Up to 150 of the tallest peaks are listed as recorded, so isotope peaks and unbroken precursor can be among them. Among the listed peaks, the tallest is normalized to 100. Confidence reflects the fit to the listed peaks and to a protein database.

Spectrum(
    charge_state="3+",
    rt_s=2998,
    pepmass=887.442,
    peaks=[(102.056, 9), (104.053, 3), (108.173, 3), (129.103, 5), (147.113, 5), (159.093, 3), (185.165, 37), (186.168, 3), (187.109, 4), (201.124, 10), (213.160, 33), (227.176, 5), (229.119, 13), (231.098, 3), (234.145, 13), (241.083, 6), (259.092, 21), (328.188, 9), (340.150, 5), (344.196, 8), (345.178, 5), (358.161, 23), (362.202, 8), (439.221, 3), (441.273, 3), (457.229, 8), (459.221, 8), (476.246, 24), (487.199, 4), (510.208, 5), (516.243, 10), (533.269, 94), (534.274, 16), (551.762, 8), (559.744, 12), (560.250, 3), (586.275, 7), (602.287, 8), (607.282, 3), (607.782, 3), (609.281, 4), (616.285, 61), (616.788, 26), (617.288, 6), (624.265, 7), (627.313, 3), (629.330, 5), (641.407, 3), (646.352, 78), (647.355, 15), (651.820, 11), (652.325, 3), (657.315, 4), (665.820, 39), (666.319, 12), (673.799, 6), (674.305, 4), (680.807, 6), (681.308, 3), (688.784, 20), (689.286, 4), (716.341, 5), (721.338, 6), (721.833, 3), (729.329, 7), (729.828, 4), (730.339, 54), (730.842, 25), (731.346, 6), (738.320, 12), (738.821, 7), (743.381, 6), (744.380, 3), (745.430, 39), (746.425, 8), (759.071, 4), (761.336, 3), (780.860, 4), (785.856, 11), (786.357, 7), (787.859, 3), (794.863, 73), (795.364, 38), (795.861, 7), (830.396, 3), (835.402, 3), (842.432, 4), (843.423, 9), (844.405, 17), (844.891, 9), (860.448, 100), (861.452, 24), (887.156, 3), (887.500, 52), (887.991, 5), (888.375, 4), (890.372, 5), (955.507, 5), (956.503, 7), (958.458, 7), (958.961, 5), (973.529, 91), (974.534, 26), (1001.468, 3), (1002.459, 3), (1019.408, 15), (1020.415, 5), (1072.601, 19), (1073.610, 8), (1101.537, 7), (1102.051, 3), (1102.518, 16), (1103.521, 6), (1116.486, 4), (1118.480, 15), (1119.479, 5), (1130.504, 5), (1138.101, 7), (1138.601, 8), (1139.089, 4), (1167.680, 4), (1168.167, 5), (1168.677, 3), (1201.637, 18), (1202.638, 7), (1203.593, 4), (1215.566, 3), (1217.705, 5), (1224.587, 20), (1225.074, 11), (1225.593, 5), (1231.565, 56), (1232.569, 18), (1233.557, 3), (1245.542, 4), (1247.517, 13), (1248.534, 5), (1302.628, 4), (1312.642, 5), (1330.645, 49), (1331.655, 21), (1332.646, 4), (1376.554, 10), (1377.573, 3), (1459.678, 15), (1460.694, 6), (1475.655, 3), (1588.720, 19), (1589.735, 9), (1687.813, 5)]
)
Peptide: LVMDQRTEEEVEEVLDVIGNQSK (confidence 0.99)
Modifications: none; Molecular formula: C111H186N30O43S; Calculated mass: 2659.3011 Da; Matched intensity: 78%; Bond coverage: 18 of 22; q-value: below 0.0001; From protein: FIST C domain-containing protein (Celly_1238, F0RGN7)
Peak labels: 147.113 = y1 +K, 234.145 = y2 +S, 362.202 = y3 +Q, 476.246 = y4 +N, 533.269 = y5 +G, 646.352 = y6 +I, 745.430 = y7 +V, 860.448 = y8 +D, 973.529 = y9 +L, 1072.601 = y10 +V, 1201.637 = y11 +E, 1101.537 = y19^2+, 1224.587 = y21^2+ +MD, 213.160 = b2 +LV, 344.196 = b3 +M, 459.221 = b4 +D, 743.381 = b6 +QR, 1102.518 = b9 +TEE, 551.762 = b9^2+, 1231.565 = b10 +E, 616.285 = b10^2+, 1330.645 = b11 +V, 665.820 = b11^2+, 1459.678 = b12 +E, 730.339 = b12^2+, 1588.720 = b13 +E, 794.863 = b13^2+, 1687.813 = b14 +V, 844.405 = b14^2+, 958.458 = b16^2+ +LD, 129.103 = y1-H2O, 345.178 = y3-NH3, 516.243 = y5-NH3, 629.330 = y6-NH3, 842.432 = y8-H2O, 843.423 = y8-NH3, 955.507 = y9-H2O, 956.503 = y9-NH3, 1215.566 = y21-H2O^2+, 607.282 = b10-H2O^2+, 607.782 = b10-NH3^2+, 1312.642 = b11-H2O, 657.315 = b11-NH3^2+, 721.338 = b12-H2O^2+, 785.856 = b13-H2O^2+, 835.402 = b14-H2O^2+, 185.165 = a2, 201.124 = int EV-CO, 229.119 = int EV, 231.098 = int TE, 241.083 = int EE-H2O, 259.092 = int EE, 328.188 = int VLD, 340.150 = int EEV-H2O, 358.161 = int EEV, 441.273 = int LDVI, 457.229 = int VEEV, 102.056 = immonium E, 104.053 = immonium M, 186.168 = a2 iso1, 534.274 = y5 iso1, 616.788 = b10^2+ iso1, 617.288 = b10^2+ iso2, 647.355 = y6 iso1, 666.319 = b11^2+ iso1, 730.842 = b12^2+ iso1, 731.346 = b12^2+ iso2, 744.380 = b6 iso1, 786.357 = b13-H2O^2+ iso1, 795.364 = b13^2+ iso1, 795.861 = b13^2+ iso2, 861.452 = y8 iso1, 958.961 = b16^2+ iso1, 974.534 = y9 iso1, 1073.610 = y10 iso1, 1103.521 = b9 iso1, 1202.638 = y11 iso1, 1232.569 = b10 iso1, 1331.655 = b11 iso1, 1460.694 = b12 iso1, 1589.735 = b13 iso1

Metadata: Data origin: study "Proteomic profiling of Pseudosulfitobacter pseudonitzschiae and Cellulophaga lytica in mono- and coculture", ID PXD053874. Organisms in this study: Cellulophaga lytica and Pseudosulfitobacter pseudonitzschiae. The digesting enzyme was trypsin. Precursors were fragmented using HCD; instrument: Orbitrap Exploris 480.